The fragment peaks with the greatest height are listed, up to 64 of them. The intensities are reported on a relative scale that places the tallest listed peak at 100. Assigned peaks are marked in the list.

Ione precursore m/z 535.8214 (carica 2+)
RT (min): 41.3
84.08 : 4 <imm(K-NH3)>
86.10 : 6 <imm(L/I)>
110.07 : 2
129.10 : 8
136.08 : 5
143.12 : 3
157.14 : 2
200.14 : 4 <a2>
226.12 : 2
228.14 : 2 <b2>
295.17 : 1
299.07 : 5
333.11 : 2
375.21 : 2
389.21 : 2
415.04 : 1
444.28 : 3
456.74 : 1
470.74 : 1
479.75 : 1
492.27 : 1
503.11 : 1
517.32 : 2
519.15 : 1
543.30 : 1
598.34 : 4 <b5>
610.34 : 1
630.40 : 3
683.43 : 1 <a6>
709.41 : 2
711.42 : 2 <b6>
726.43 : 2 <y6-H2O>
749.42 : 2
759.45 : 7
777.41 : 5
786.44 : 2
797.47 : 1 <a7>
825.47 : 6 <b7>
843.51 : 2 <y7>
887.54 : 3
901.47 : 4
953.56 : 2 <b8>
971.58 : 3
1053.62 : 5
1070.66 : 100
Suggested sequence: NLVRDINKV (prob. 90%)
Modified residues: none
Molecular formula: C46H83N15O14
Calculated monoisotopic mass: 1069.6244 Da
Error: +3.6 ppm
Share of listed intensity explained: 16%
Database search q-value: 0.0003
Source protein: Ski-like protein (SKIL, P12757)
Organism: Homo sapiens
Likely also present: GLDTRPHYI (2+, m/z 536.28): 295.17 (y2), 543.30 (b5), 777.41 (b7), 786.44 (y6), 901.47 (y7)

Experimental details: The biological source of the sample is Homo sapiens. Conditions of this sample: run type: fraction series; strain: SK-N-MC expressing HLA-A*02:01; material: cells; health: Ewing sarcoma; treatment: untreated; extract: HLA class I peptides (bb7.2 immunoprecipitation); fraction: 7. Take into account that no protease digestion was applied to these peptides. These spectra were measured on Orbitrap Fusion.